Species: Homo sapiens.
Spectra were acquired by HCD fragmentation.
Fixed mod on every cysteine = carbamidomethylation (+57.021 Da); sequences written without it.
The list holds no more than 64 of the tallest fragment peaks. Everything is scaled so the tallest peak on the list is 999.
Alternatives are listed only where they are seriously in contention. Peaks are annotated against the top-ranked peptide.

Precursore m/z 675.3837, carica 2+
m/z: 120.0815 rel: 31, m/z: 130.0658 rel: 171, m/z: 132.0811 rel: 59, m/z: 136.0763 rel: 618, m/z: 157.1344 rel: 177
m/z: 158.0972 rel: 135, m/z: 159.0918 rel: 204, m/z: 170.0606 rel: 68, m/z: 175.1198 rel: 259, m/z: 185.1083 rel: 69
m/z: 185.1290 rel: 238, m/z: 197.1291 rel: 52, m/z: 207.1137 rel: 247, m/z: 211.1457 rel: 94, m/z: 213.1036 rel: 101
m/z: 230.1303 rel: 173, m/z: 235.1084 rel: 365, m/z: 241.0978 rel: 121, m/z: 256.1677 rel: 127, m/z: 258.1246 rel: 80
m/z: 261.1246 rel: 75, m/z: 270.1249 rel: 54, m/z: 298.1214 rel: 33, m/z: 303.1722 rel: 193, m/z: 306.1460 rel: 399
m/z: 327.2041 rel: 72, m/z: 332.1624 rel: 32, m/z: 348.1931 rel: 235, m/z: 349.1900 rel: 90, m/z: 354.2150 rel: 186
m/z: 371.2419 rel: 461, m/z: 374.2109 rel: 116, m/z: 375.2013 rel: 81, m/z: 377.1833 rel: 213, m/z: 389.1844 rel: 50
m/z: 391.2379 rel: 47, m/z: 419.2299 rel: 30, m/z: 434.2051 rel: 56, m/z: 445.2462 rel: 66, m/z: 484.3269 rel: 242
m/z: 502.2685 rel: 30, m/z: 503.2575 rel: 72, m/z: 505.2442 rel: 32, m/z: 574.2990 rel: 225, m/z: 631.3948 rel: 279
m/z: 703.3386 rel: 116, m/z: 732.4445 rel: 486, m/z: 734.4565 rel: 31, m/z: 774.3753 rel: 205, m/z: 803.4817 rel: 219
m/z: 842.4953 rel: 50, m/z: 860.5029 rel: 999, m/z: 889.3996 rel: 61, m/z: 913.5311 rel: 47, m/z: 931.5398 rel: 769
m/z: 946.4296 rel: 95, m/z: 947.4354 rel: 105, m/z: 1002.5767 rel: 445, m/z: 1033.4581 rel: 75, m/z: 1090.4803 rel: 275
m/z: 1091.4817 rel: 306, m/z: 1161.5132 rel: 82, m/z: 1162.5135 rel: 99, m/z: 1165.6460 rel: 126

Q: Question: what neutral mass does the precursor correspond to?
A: Take the m/z, subtract 1.00728, multiply what remains by 2, and you get 1348.753 Da.

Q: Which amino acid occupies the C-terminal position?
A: Arginine [R].

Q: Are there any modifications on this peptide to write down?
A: No, nothing to report.

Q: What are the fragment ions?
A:
mz,ion
860.5029,y8
931.5398,y9
136.0763,Imm-Y
732.4445,y6
371.2419,y3
1002.5767,y10
306.1460,int(AYA)
235.1084,int(AY)
631.3948,y5
175.1198,y1
207.1137,int(AY-CO)
484.3269,y4
185.1290,b2
348.1931,b3
803.4817,y7
377.1833,int(AYAA)
354.2150,y3-NH3
157.1344,a2
1165.6460,y11
211.1457,int(LP)
197.1291,int(PV)
842.4953,y8-H2O
913.5311,y9-H2O
391.2379,a4
120.0815,Imm-F
419.2299,b4

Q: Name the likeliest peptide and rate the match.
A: IAYAAGATFLPVR (99%)

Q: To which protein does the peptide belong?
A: Kelch-like protein 40 (KLHL40, Q2TBA0), residues 600 to 612.

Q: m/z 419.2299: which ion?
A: It is b4 at m/z 419.2299: the first 4 residues (IAYA), charge 1+.

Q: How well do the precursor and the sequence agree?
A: Calculated m/z: 675.3824; error: +1.9 ppm.